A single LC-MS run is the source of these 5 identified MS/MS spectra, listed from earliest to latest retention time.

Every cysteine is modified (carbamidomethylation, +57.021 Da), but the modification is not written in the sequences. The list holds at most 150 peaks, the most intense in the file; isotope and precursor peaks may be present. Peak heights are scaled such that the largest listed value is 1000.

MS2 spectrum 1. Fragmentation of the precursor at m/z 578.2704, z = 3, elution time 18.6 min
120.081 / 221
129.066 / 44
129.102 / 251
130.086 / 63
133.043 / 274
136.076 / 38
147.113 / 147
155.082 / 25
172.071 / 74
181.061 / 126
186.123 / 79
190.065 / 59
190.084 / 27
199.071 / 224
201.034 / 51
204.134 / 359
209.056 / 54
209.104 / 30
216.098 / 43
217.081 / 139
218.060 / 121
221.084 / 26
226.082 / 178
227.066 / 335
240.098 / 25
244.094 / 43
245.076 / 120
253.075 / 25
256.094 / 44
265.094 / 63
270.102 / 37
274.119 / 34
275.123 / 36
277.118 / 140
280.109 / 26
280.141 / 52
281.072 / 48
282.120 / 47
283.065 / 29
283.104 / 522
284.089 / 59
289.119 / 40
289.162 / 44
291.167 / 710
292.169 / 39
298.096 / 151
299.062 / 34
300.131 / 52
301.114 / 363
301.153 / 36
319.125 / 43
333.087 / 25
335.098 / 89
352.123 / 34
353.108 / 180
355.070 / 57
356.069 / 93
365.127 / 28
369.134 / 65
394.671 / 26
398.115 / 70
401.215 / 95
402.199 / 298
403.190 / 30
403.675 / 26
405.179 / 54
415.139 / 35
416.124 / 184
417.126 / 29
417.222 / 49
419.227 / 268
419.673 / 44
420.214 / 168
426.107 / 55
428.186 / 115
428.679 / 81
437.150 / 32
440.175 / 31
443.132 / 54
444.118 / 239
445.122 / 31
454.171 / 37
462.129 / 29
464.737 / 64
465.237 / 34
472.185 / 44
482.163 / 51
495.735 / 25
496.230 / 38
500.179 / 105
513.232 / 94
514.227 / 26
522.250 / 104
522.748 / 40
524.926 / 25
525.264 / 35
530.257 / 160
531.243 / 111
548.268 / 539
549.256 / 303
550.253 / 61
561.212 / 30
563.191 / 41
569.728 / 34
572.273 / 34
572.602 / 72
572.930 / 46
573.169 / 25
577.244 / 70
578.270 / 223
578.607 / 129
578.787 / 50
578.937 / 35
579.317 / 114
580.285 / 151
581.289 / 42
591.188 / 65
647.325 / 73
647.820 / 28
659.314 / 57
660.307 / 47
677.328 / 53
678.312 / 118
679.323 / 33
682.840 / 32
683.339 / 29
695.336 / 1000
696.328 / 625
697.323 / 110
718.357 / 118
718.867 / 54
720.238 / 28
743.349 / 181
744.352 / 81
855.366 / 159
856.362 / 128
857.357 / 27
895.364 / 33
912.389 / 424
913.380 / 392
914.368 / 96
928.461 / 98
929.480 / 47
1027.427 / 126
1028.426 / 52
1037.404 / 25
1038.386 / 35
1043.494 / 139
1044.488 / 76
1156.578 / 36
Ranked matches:
#1 CHAAHLN(+0.98)GKYYQGGR, fairly confident
Mass error: -0.3 ppm
Intensity explained: 16%
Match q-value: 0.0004
Order not shown by the fragments: G8-K9, G13-R15
Fragment matches: 289.16 y3, 417.22 y4, 580.29 y5, 743.35 y6, 928.46 y8, 464.74 y8++, 1043.49 y9, 522.25 y9++, 1156.58 y10, 647.33 y11++, 682.84 y12++, 718.36 y13++, 524.93 y14+++, 298.10 b2, 369.13 b3, 440.18 b4, 289.12 b5++, 495.74 b9++, 133.04 a1, 270.10 a2, 572.27 precursor-H2O+++, 572.60 precursor-NH3+++, 578.27 precursor+++, 136.08 Imm-Y, 465.24 y8++ isotope, 522.75 y9++ isotope, 525.26 y14+++ isotope, 578.61 precursor+++ isotope, 578.94 precursor+++ 2nd isotope, 581.29 y5 isotope, 683.34 y12++ isotope, 744.35 y6 isotope, 1044.49 y9 isotope

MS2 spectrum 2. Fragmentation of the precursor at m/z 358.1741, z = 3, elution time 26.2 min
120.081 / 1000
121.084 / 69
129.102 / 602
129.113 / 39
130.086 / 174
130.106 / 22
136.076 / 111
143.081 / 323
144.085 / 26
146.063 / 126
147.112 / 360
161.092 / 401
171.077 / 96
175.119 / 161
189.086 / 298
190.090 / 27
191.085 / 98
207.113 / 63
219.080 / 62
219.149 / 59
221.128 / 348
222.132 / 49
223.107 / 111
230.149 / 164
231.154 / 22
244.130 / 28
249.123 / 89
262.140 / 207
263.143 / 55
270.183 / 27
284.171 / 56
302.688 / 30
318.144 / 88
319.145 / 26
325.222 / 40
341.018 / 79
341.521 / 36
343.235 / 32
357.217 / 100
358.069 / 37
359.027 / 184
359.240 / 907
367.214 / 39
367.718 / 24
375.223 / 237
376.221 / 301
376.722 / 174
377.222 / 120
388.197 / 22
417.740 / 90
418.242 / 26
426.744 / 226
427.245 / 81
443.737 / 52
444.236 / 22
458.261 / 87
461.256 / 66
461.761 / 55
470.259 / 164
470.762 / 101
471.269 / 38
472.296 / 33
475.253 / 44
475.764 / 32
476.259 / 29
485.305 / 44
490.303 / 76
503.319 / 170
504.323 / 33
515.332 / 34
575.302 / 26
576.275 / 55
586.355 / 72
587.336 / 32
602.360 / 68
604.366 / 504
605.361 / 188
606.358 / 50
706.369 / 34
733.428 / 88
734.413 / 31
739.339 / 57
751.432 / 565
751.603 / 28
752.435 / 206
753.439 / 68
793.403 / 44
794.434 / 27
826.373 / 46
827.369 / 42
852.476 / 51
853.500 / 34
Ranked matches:
#1 VFSYYQ(+0.98)HK, fairly confident
Mass error: -1.9 ppm
Intensity explained: 23%
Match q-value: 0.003
Order not shown by the fragments: V1-F2
Fragment matches: 147.11 y1, 284.17 y2, 207.11 y3++, 576.28 y4, 739.34 y5, 826.37 y6, 129.10 y1-H2O, 130.09 y1-NH3, 219.15 a2, 120.08 Imm-F, 136.08 Imm-Y, 121.08 Imm-F isotope, 130.11 y1-H2O isotope, 827.37 y6 isotope

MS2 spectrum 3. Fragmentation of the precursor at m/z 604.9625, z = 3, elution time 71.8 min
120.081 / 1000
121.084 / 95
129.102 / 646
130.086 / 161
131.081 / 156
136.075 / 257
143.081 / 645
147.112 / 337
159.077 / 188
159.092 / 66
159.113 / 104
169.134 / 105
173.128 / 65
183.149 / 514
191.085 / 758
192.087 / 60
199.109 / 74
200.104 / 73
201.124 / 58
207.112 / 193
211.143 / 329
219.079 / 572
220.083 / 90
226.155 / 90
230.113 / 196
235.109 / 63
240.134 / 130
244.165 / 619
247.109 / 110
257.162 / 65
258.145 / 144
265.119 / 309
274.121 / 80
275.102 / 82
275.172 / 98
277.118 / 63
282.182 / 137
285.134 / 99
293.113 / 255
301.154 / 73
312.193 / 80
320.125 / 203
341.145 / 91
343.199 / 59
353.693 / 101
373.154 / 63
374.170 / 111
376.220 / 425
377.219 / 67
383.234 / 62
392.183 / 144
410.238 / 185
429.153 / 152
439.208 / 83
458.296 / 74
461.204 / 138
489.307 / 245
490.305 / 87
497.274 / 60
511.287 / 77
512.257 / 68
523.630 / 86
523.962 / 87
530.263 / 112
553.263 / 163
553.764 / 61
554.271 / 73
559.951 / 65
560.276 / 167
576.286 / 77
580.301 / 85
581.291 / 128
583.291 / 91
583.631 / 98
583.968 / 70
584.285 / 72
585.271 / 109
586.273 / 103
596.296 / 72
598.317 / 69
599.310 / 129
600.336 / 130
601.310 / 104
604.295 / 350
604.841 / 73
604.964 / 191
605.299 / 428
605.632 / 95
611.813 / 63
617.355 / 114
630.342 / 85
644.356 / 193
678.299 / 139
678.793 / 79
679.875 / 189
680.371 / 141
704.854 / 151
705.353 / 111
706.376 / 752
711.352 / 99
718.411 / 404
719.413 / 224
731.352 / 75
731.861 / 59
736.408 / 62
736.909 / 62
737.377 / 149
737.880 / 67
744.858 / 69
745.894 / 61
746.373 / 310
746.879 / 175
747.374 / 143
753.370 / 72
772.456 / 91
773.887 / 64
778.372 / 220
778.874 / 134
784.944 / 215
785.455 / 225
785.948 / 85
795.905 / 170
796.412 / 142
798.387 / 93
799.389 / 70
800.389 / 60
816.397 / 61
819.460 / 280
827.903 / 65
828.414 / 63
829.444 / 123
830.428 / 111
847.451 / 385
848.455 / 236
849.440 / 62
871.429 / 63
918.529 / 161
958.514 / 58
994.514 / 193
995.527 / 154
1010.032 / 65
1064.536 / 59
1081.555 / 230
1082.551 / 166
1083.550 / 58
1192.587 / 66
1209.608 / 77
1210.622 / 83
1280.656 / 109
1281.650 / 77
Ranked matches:
#1 ASVM(+15.99)ADIDALKADITPK with a calcium ion in place of two protons (+37.947 Da) (unlocalised), fairly confident
Organism: Dicentrarchus labrax
Fragment matches: 147.11 y1, 244.17 y2, 458.30 y4, 644.36 y6, 772.46 y7, 611.81 y11++, 704.85 y13++, 778.37 y14++, 827.90 y15++, 871.43 y16++, 159.08 b2, 258.15 b3, 585.27 b11++, 678.30 b13++, 129.10 y1-H2O, 130.09 y1-NH3, 226.16 y2-H2O, 746.37 y14-CH4SO++, 795.91 y15-CH4SO++, 240.13 b3-H2O, 131.08 a2, 583.63 precursor-CH4SO+++, 604.96 precursor+++, 583.97 precursor-CH4SO+++ isotope, 705.35 y13++ isotope, 746.88 y14-CH4SO++ isotope, 747.37 y14-CH4SO++ 2nd isotope, 778.87 y14++ isotope, 796.41 y15-CH4SO++ isotope

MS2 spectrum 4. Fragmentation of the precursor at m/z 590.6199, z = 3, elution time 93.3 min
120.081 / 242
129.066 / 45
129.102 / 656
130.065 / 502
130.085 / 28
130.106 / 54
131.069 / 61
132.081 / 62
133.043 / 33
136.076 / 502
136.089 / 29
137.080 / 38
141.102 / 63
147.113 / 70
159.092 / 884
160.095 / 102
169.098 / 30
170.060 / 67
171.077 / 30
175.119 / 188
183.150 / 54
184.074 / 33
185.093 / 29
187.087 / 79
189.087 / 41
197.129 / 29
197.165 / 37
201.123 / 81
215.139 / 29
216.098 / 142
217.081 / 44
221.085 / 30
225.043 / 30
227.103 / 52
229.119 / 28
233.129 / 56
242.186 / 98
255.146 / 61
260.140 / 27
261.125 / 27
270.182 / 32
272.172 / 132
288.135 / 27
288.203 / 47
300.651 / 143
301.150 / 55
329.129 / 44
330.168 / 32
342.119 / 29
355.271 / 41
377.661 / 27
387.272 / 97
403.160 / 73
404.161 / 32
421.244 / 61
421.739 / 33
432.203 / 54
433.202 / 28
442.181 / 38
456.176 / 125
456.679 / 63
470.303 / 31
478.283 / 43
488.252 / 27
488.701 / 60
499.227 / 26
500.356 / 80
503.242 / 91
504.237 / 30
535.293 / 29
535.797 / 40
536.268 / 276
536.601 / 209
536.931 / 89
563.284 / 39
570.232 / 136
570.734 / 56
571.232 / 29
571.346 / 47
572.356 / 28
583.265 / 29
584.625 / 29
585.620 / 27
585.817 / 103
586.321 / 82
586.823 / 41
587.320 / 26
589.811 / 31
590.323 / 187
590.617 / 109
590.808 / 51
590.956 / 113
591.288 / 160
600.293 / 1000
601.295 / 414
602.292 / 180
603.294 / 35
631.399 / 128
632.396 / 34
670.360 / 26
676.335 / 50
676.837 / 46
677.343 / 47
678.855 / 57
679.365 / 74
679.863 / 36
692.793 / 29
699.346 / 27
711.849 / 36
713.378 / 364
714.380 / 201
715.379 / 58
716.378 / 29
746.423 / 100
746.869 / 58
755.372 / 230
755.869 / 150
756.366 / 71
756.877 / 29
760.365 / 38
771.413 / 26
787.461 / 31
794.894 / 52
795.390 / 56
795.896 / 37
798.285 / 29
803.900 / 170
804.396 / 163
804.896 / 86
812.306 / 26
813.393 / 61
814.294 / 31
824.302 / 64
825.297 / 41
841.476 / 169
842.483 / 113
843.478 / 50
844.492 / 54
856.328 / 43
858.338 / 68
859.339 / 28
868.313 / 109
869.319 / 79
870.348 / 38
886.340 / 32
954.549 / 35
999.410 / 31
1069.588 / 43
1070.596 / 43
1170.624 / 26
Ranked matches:
#1 YPSAPEVELDMLVIR with a calcium ion in place of two protons (+37.947 Da); the site is not settled, fairly confident
Organism: Dicentrarchus labrax
Fragment matches: 175.12 y1, 288.20 y2, 387.27 y3, 500.36 y4, 631.40 y5, 746.42 y6, 676.34 y11++, 711.85 y12++, 755.37 y13++, 803.90 y14++, 536.27 y14+++, 261.13 b2, 421.74 y7-NH3++, 535.80 y9-NH3++, 746.87 y13-NH3++, 794.89 y14-H2O++, 795.39 y14-NH3++, 233.13 a2, 584.63 precursor-H2O+++, 590.62 precursor+++, 136.08 Imm-Y, 137.08 Imm-Y isotope, 536.60 y14+++ isotope, 536.93 y14+++ 2nd isotope, 590.96 precursor+++ isotope, 591.29 precursor+++ 2nd isotope, 676.84 y11++ isotope, 677.34 y11++ 2nd isotope, 755.87 y13++ isotope, 756.37 y13++ 2nd isotope, 795.90 y14-NH3++ isotope, 804.40 y14++ isotope, 804.90 y14++ 2nd isotope

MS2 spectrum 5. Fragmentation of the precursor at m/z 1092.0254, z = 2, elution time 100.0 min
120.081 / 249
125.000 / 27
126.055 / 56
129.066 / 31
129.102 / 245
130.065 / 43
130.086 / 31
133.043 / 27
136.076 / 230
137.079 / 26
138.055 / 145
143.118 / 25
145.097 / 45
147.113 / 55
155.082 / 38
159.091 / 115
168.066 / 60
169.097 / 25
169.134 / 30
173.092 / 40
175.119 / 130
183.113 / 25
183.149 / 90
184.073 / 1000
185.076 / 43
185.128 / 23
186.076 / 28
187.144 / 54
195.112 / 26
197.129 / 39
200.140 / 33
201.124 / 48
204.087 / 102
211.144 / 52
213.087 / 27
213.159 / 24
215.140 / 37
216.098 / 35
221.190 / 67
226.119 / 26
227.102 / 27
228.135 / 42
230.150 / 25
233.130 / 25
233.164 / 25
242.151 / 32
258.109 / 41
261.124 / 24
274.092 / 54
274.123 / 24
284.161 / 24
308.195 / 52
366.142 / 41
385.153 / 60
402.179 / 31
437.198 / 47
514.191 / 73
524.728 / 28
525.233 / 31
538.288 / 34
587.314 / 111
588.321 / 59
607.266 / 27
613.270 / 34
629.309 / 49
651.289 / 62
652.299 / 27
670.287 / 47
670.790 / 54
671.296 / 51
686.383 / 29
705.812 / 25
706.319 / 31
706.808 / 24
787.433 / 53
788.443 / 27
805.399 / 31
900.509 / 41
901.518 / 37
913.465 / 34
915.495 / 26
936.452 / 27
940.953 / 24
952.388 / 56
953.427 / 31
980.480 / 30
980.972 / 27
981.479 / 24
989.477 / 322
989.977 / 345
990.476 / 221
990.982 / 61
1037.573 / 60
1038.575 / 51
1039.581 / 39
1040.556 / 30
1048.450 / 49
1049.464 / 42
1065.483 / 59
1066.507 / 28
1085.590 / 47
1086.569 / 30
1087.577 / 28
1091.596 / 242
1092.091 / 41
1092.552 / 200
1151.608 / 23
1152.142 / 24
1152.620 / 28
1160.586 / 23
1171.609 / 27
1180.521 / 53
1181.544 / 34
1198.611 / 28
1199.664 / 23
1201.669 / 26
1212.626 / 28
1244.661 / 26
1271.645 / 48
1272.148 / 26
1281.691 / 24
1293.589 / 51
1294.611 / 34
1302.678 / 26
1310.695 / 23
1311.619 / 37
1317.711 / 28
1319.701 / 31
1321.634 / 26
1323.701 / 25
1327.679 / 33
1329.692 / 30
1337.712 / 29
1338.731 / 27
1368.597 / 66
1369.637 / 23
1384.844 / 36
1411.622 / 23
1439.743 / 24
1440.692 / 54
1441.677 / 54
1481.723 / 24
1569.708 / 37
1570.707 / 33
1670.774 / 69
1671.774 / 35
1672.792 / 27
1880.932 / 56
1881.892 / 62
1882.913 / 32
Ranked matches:
#1 GFPPLTEFLDIWDVDMMR via the M+1 peak, confident
Intensity explained: 26%
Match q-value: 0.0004
Organism: Dicentrarchus labrax
Order not shown by the fragments: G1-F2, P4-L5, W12-D13, V14-D15
Fragment matches: 175.12 y1, 437.20 y3, 651.29 y5, 952.39 y7, 1065.48 y8, 1180.52 y9, 1293.59 y10, 1440.69 y11, 1569.71 y12, 1670.77 y13, 940.95 y15++, 989.48 y16++, 1048.45 y8-NH3, 980.48 y16-H2O++, 1212.63 b11-H2O, 308.20 internal PPL, 538.29 internal PPLTE, 120.08 Imm-F, 159.09 Imm-W, 652.30 y5 isotope, 989.98 y16++ isotope, 990.48 y16++ 2nd isotope, 990.98 y16++ 3rd isotope, 1570.71 y12 isotope, 1671.77 y13 isotope

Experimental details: The sample under study is from Dicentrarchus labrax. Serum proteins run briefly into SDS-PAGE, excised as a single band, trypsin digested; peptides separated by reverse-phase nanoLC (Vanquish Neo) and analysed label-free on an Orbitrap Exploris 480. Sample details: material: blood serum. Enzyme used for proteolysis: trypsin. Spectra were acquired on Orbitrap Exploris 480.